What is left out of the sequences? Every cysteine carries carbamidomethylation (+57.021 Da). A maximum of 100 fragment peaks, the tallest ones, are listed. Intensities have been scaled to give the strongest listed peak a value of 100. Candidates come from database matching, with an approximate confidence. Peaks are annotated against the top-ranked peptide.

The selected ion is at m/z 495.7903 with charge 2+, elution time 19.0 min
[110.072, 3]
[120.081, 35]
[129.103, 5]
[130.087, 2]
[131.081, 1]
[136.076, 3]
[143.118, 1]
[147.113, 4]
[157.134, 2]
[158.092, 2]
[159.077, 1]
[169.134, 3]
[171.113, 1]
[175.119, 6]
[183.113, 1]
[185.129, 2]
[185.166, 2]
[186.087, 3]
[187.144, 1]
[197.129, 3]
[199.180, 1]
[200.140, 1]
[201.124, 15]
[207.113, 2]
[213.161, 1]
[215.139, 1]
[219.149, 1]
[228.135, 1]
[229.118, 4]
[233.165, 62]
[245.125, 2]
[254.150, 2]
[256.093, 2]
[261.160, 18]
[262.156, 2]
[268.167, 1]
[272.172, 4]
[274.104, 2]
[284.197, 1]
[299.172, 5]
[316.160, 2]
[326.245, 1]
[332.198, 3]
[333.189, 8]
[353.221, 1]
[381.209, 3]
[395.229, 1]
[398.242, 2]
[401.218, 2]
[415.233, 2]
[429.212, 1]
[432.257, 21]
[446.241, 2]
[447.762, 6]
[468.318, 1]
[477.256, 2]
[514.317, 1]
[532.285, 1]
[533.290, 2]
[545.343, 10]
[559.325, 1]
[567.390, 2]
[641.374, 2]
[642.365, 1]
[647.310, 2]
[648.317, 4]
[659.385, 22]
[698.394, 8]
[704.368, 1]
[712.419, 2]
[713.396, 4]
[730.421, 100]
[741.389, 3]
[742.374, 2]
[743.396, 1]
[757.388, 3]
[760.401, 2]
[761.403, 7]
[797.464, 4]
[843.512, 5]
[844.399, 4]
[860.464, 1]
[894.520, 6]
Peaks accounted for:
730.421: y7
233.165: a2
120.081: Imm-F
659.385: y6
432.257: y4
261.160: b2
545.343: y5
333.189: y3
175.119: y1
843.512: y8
299.172: IAN internal
713.396: y7-NH3
186.087: AN internal
332.198: b3
446.241: b4
398.242: ANIV internal
157.134: IA-CO internal
245.125: y2-NH3
316.160: y3-NH3
185.129: IA internal
415.233: y4-NH3
158.092: y1-NH3
185.166: IV-CO internal
159.077: AS internal
143.118: VA-CO internal
429.212: b4-NH3
200.140: NI-CO internal
642.365: y6-NH3
213.161: IV internal
284.197: IVA internal
171.113: VA internal
559.325: b5
228.135: NI internal
131.081: AS-CO internal
What it could be:
1. FIANIVASR (0.99)
Chemical formula: C45H75N13O12; Monoisotopic mass: 989.5658 Da; Explained intensity: 71%; Species: Vibrio cholerae

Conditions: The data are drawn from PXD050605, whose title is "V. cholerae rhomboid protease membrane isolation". The sample was prepared from Vibrio cholerae O1 biovar El Tor str. N16961. Experimental condition: strain: N16961; material: membrane fraction; fraction: gel band 10. Proteins were proteolysed with trypsin. Instrument used: Orbitrap Fusion Lumos.